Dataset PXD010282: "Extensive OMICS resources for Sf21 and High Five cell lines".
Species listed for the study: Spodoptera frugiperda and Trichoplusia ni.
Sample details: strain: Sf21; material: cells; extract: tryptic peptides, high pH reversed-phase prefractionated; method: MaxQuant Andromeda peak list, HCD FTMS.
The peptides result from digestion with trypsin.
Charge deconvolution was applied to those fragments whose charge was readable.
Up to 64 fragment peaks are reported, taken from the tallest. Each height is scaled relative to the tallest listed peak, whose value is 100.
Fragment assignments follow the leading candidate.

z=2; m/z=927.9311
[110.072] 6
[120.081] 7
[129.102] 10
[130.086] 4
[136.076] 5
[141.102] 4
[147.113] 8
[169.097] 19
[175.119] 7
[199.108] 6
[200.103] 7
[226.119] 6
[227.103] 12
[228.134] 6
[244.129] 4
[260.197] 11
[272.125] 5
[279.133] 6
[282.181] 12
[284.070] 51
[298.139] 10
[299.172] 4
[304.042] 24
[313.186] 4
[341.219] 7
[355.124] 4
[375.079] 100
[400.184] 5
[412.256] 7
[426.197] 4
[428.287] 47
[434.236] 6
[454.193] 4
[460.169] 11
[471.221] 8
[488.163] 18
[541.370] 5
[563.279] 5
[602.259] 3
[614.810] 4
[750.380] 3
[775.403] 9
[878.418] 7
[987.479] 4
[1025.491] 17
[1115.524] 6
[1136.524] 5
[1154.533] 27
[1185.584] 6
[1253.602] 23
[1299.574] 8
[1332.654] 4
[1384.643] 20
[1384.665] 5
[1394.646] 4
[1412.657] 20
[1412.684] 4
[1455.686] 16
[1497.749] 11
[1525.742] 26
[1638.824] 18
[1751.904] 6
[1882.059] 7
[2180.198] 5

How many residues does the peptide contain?
The peptide is 17 residues long.

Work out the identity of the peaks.
y1 +R at 175.119, y4 +SAT at 434.236, y5 +E at 563.279, y8 +ESV at 878.418, y9 +F at 1025.491, y10 +E at 1154.533, y11 +V at 1253.602, y12 +M at 1384.643, y13 +A at 1455.686, b3 +N(+0.98)GV at 272.125, b4 +Q at 400.184, b5 +A at 471.221, b6 +M at 602.259, y10-H2O at 1136.524, b5-NH3 at 454.193, a3 at 244.129, VQA internal at 299.172, imm. F at 120.081

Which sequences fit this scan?
N(+0.98)GVQAMVEFESVESATR (95%)

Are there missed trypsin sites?
Zero.

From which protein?
Heterogeneous nuclear ribonucleoprotein L isoform X1 (LOC118276558, A0A9R0DZY2, Spodoptera frugiperda), residues 81 to 97; it is shared, with other genes numbering 1.